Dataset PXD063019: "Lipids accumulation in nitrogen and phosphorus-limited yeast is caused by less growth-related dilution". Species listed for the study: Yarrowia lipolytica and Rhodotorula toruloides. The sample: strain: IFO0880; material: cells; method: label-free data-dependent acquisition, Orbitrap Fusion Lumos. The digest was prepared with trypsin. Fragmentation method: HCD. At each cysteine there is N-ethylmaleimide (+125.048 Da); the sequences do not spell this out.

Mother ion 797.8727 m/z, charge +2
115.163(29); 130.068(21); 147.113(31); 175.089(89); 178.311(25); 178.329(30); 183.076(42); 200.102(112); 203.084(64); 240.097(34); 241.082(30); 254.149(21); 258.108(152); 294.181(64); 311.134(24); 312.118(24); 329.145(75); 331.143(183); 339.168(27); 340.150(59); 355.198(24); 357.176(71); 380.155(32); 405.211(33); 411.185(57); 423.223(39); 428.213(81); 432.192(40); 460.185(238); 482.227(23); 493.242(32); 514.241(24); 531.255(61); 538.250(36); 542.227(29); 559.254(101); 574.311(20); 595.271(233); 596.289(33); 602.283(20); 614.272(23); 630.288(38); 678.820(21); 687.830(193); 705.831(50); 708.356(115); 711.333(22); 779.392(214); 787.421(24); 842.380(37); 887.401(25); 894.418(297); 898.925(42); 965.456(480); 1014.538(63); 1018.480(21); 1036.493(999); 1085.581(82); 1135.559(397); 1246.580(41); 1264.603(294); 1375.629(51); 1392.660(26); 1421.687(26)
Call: MAQEVAADALGDEFK
P(correct): 99%
PTMs: none; Theoretical neutral mass: 1593.7345 Da; Error: -2.3 ppm; Matched intensity: 83%; Cleavages seen: 13 of 14; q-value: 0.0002; Observed mass: 1593.731 Da
Fragment ions: y1 (147.11), a2 (175.09), internal AQ (200.10), b2 (203.08), internal QE-H2O (240.10), internal QE (258.11), y2 (294.18), internal AQE-H2O (311.13), internal AQE (329.15), b3 (331.14), internal QEV-H2O (339.17), internal QEV (357.18), y3-H2O (405.21), y3 (423.22), internal AQEV (428.21), a4 (432.19), b4 (460.19), a5 (531.26), y4 (538.25), b5-NH3 (542.23), b5 (559.25), y5 (595.27), b6 (630.29), y13-H2O++ (687.83), y6 (708.36), y7 (779.39), y8 (894.42), y9 (965.46), y10-H2O (1018.48), y10 (1036.49), y11 (1135.56), y12 (1264.60), y13-NH3 (1375.63), y13 (1392.66)